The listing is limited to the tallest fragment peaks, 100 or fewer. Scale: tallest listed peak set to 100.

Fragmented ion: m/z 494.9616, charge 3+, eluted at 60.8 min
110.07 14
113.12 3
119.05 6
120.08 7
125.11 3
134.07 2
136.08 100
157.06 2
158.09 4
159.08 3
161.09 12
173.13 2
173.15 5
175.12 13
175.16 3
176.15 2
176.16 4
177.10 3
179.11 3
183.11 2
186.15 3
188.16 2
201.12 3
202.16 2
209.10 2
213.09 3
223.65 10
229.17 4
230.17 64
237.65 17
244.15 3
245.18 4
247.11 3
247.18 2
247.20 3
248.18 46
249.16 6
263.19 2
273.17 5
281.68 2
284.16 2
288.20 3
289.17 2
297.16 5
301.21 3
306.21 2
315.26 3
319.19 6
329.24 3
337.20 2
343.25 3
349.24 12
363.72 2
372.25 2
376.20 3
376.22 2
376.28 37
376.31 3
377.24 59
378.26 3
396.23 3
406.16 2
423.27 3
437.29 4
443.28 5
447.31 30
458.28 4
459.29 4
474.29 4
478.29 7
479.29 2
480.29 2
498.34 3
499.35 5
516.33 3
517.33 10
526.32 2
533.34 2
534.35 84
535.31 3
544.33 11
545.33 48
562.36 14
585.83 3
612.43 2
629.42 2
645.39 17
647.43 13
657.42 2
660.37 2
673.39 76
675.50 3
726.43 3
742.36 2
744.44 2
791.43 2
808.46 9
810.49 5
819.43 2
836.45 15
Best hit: [+229.1629]-FPAQYLSAK[+229.1629]
Certainty: confident
Formula: C65[13C]8H113N13[15N]2O17
Precursor mass error: -1.2 ppm
Matched intensity: 64%
Backbone bonds with an ion: 8 of 8
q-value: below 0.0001
From protein: Phycobilisome rod-core linker polypeptide (Synpcc7942_2030, Q31LK9)
Location: 204-212
Organism: Synechococcus elongatus
Precursor neutral mass: 1481.863 Da
Annotated peaks: F immonium (120.08), Y immonium (136.08), int(SA) (159.08), int(LS-CO) (173.13), int(LS-H2O) (183.11), int(LS) (201.12), cleaved tag (230.17), int(PAQ) (297.16), a1+ (349.24), y1+ (376.28), b1+ (377.24), y2+ (447.31), b2+ (474.29), y3-H2O+ (516.33), a3+ (517.33), y3+ (534.35), b3+ (545.33), y4-H2O+ (629.42), a4+ (645.39), y4+ (647.43), b4+ (673.39), a5+ (808.46), y5+ (810.49), b5-NH3+ (819.43), b5+ (836.45)

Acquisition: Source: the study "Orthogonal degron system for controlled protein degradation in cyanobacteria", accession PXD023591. Species: Synechococcus elongatus PCC 7942 = FACHB-805. The sample: strain: PCC 7942; method: TMT labelling, nanoLC-MS/MS Q Exactive HF-X, HCD DDA; mixed conditions: uninduced, 2 h induced, 4 h induced degron system (3 replicates each). For digestion, trypsin was used.